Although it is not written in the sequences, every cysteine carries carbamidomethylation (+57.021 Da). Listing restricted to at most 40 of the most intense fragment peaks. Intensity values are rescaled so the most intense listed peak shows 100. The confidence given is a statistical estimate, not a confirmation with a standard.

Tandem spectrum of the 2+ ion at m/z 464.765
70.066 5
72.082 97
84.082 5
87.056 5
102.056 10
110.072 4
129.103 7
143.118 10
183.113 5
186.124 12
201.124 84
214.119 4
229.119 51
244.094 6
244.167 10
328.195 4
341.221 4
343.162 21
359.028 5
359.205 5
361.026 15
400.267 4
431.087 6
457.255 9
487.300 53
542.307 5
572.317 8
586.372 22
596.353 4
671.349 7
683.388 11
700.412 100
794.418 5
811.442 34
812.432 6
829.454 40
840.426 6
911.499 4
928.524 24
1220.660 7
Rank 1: VENVSRPK [secure]
Theoretical neutral mass: 927.5138 Da
Share of listed intensity explained: 86%
Cleavages seen: 6 of 7
Protein: Pyruvate carboxylase (SMACR_05967, A0A8S8ZUM7)
Position in protein: 1066-1073
Taxon: Sordaria macrospora
Observed mass: 927.515 Da
Peak assignments: 700.412 (y(6)), 72.082 (immonium V), 201.124 (a(2)), 487.300 (y(4)), 229.119 (b(2)), 829.454 (y(7)), 811.442 (y(7)-H2O), 928.524 (parent), 586.372 (y(5)), 343.162 (b(3)), 186.124 (internal-NV-CO), 683.388 (y(6)-NH3), 244.167 (y(2)), 102.056 (immonium E), 457.255 (internal-NVSR), 129.103 (y(1)-H2O), 244.094 (internal-EN), 812.432 (y(7)-NH3), 84.082 (immonium K-NH3), 87.056 (immonium N), 70.066 (immonium P), 214.119 (internal-NV), 400.267 (y(3))

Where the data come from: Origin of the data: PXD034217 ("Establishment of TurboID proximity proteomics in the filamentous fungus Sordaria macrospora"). The sample is from Sordaria macrospora. Sample conditions: material: mycelium; medium: Sordaria Westergaard's medium with 50 nM biotin and 40 mg/L arginine; time: 4 days growth; treatment: biotin boost 10 µM, 30 min; extract: biotin affinity purification (Strep-Tactin). Peptides were generated by digestion with trypsin. Which instrument? Q Exactive HF. Charge deconvolution was applied to those fragments whose charge was readable.